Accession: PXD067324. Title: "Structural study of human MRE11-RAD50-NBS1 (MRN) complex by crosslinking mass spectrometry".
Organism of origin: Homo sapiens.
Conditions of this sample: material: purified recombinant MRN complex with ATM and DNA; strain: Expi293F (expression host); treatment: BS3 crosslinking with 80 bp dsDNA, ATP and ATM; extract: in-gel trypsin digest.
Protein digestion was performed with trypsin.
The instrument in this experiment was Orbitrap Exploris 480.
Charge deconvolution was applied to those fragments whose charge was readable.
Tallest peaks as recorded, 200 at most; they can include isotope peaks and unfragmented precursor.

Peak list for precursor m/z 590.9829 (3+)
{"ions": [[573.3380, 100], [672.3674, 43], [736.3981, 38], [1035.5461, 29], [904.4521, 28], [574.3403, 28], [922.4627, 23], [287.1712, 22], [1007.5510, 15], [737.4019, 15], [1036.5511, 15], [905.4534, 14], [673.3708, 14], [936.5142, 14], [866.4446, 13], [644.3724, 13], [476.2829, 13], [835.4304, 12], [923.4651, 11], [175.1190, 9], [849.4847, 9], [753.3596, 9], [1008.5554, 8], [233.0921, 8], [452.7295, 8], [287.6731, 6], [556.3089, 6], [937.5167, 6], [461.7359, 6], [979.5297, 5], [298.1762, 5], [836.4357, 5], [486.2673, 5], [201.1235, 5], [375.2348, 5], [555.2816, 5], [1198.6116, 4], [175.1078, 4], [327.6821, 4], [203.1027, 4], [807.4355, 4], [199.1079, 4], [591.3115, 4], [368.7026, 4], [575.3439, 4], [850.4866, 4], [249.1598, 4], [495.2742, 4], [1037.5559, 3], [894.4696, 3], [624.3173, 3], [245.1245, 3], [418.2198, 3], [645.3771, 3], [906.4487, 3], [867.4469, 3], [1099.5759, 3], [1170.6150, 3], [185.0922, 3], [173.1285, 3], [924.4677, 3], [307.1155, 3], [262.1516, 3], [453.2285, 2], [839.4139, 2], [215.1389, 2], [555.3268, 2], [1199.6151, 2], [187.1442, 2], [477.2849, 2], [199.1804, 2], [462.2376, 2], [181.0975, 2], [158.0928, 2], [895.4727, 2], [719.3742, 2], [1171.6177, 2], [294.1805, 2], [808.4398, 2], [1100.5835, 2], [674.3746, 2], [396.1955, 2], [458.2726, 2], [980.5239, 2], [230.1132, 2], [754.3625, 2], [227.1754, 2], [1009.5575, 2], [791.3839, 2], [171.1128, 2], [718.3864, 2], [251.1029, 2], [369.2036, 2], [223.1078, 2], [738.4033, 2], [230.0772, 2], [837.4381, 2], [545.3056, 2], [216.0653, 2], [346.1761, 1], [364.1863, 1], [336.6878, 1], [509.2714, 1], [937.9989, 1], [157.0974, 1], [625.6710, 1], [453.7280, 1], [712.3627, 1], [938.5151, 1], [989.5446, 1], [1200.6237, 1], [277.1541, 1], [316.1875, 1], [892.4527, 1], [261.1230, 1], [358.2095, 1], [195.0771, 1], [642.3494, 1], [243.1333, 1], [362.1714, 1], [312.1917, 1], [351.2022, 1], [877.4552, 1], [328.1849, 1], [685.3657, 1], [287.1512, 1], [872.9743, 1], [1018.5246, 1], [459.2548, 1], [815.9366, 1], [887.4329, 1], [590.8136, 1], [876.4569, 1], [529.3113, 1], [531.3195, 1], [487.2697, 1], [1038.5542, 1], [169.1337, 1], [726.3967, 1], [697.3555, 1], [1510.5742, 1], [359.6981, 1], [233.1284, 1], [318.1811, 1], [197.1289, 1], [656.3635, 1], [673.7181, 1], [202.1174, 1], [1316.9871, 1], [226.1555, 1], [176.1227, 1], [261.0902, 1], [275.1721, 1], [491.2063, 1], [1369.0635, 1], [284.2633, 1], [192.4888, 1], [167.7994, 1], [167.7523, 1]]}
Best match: RSLESVYSLYPTLSR (confidence 0.99)
Modified residues: none
Chemical formula: C79H127N21O25
Monoisotopic mass: 1769.9312 Da
Intensity explained: 85%
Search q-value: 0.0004
Source protein: Serine-protein kinase ATM (ATM, Q13315)
Position in protein: 2161-2175
Neutral mass: 1769.927 Da
Order taken from the database: R1-E4
Fragment assignments:
175.1190,y1+ +R
262.1516,y2+ +S
375.2348,y3+ +L
476.2829,y4+ +T
573.3380,y5+ +P
287.1712,y5++
736.3981,y6+ +Y
368.7026,y6++
849.4847,y7+ +L
936.5142,y8+ +S
1099.5759,y9+ +Y
486.2673,b4+
287.1512,b5++ +S
672.3674,b6+ +V
336.6878,b6++
835.4304,b7+ +Y
418.2198,b7++
922.4627,b8+ +S
461.7359,b8++
1035.5461,b9+ +L
1198.6116,b10+ +Y
158.0928,y1-NH3+
245.1245,y2-NH3+
358.2095,y3-NH3+
458.2726,y4-H2O+
459.2548,y4-NH3+
555.3268,y5-H2O+
556.3089,y5-NH3+
718.3864,y6-H2O+
719.3742,y6-NH3+
359.6981,y6-H2O++
327.6821,b6-H2O++
904.4521,b8-H2O+
452.7295,b8-H2O++
1018.5246,b9-NH3+
509.2714,b9-H2O++
644.3724,a6+
807.4355,a7+
894.4696,a8+
1007.5510,a9+
1170.6150,a10+
171.1128,int PT-CO
173.1285,int SL-CO
181.0975,int PT-H2O
187.1442,int TL-CO
197.1289,int TL-H2O
199.1079,int PT
201.1235,int SL
215.1389,int TL
223.1078,int YS-CO
233.0921,int YS-H2O
233.1284,int YP-CO
243.1333,int LE
249.1598,int LY-CO
251.1029,int YS
261.1230,int YP
277.1541,int LY
294.1805,int PTL-H2O
312.1917,int PTL
346.1761,int YSL-H2O
362.1714,int YPT
364.1863,int YSL
176.1227,y1+ isotope
287.6731,y5++ isotope
328.1849,b6-H2O++ isotope
369.2036,y6++ isotope
453.2285,b8-H2O++ isotope
453.7280,b8-H2O++ 2nd isotope
462.2376,b8++ isotope
477.2849,y4+ isotope
487.2697,b4+ isotope
574.3403,y5+ isotope
575.3439,y5+ 2nd isotope
645.3771,a6+ isotope
673.3708,b6+ isotope
674.3746,b6+ 2nd isotope
737.4019,y6+ isotope
738.4033,y6+ 2nd isotope
808.4398,a7+ isotope
836.4357,b7+ isotope
837.4381,b7+ 2nd isotope
850.4866,y7+ isotope
895.4727,a8+ isotope
905.4534,b8-H2O+ isotope
906.4487,b8-H2O+ 2nd isotope
923.4651,b8+ isotope
924.4677,b8+ 2nd isotope
937.5167,y8+ isotope
938.5151,y8+ 2nd isotope
1008.5554,a9+ isotope
1009.5575,a9+ 2nd isotope
1036.5511,b9+ isotope
1037.5559,b9+ 2nd isotope
1038.5542,b9+ 3rd isotope
1100.5835,y9+ isotope
1171.6177,a10+ isotope
1199.6151,b10+ isotope
1200.6237,b10+ 2nd isotope